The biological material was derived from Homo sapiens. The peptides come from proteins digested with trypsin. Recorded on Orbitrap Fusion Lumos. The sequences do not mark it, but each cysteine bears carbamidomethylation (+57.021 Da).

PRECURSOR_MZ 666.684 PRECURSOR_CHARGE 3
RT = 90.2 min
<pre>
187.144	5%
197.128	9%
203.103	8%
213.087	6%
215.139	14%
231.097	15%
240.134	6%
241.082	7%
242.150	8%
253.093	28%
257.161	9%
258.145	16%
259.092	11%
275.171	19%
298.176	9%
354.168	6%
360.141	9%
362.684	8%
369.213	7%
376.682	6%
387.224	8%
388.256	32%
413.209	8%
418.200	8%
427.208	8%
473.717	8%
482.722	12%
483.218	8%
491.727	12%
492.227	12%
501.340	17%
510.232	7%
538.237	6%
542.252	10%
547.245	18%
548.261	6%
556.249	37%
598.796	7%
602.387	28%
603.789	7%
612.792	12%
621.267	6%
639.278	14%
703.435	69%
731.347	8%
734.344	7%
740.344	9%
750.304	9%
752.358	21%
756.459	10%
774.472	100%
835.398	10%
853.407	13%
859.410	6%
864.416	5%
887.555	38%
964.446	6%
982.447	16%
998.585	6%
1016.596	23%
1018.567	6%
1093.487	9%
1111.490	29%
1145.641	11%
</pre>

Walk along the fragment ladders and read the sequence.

The neutral mass of the precursor (m/z 666.684, 3+) is 1997.030 Da.

The y ladder begins at 19.018 (water plus a proton) and is read from the C-terminus:
y2 275.171: +256.153 = a gap consistent with K + Q
y3 388.256: +113.085 = L/I
y4 501.340: +113.084 = L/I
y5 602.387: +101.047 = T
y6 703.435: +101.048 = T
y7 774.472: +71.037 = A
y8 887.555: +113.083 = L/I
y9 1016.596: +129.041 = E
y10 1145.641: +129.045 = E
Going from the last y ion to the whole peptide (MH+): 852.40 = a stretch that the mass alone does not identify

Here is the b series, read from the N-terminus and starting from a proton (1.007):
b2 253.093: +252.086 = a gap consistent with D + H
b4 510.232: +257.139 = a gap consistent with E + K, or R + T
b5 639.278: +129.046 = E
b6 752.358: +113.080 = L/I
b7 853.407: +101.049 = T
b8 982.447: +129.040 = E
b9 1111.490: +129.043 = E

So far the sequence reads [252.086 Da][257.139 Da]ELTEELATTLL[256.153 Da], with masses in place of the unread parts. Mass does not tell L from I, so L stands for either.

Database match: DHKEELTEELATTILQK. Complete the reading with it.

DH accounts for the 252.086 gap (calc. 252.086).
KE accounts for the 257.139 gap (calc. 257.138).
QK accounts for the 256.153 gap (calc. 256.154).
Whole peptide: calculated 1997.032 Da, measured 1997.030.

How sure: very strong
Peak labels: y2 +QK = 275.171, y3 +L = 388.256, y4 +I = 501.340, y5 +T = 602.387, y6 +T = 703.435, y7 +A = 774.472, y8 +L = 887.555, y9 +E = 1016.596, y10 +E = 1145.641, b2 +DH = 253.093, b4 +KE = 510.232, b5 +E = 639.278, b6 +L = 752.358, b6++ = 376.682, b7 +T = 853.407, b7++ = 427.208, b8 +E = 982.447, b8++ = 491.727, b9 +E = 1111.490, b9++ = 556.249, b10++ +L = 612.792, y2-H2O = 257.161, y2-NH3 = 258.145, y7-H2O = 756.459, y9-H2O = 998.585, b5-H2O = 621.267, b6-H2O = 734.344, b7-H2O = 835.398, b7-H2O++ = 418.200, b8-H2O = 964.446, b8-H2O++ = 482.722, b8-NH3++ = 483.218, b9-H2O = 1093.487, b9-H2O++ = 547.245, b10-H2O++ = 603.789, int. LT-CO = 187.144, int. LT-H2O = 197.128, int. TT = 203.103, int. TE-H2O = 213.087, int. LT = 215.139, int. TE = 231.097, int. EE-H2O = 241.082, int. LQ = 242.150, int. EE = 259.092, int. TEE = 360.141, int. LATT = 387.224, b8++ iso1 = 492.227